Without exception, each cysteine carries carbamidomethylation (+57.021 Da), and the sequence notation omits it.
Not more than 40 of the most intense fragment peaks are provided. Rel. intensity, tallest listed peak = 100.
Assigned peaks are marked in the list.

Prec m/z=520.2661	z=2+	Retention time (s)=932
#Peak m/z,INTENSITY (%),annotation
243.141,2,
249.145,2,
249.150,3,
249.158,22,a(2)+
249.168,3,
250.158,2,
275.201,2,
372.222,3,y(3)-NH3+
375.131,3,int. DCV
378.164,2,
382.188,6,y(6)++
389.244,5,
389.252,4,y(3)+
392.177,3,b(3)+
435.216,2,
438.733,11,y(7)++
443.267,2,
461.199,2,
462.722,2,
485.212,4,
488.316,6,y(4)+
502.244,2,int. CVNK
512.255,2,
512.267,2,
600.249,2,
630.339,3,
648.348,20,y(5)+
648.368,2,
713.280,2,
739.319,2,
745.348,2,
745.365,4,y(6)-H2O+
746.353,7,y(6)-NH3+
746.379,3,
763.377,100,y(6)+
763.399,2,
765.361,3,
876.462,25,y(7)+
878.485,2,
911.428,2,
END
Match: YIDCVNKK (99%)
Calculated mass: 1038.5168 Da
Explained intensity: 79%
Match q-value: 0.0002
Protein's organism: Candidatus Lokiarchaeum
Observed mass: 1038.518 Da
Residues the ladder does not order: N6-K8

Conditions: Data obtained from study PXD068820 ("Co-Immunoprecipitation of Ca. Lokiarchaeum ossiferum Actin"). Species of origin: Candidatus Lokiarchaeum ossiferum. Peptides were produced with trypsin as the protease. Spectra were acquired on timsTOF HT.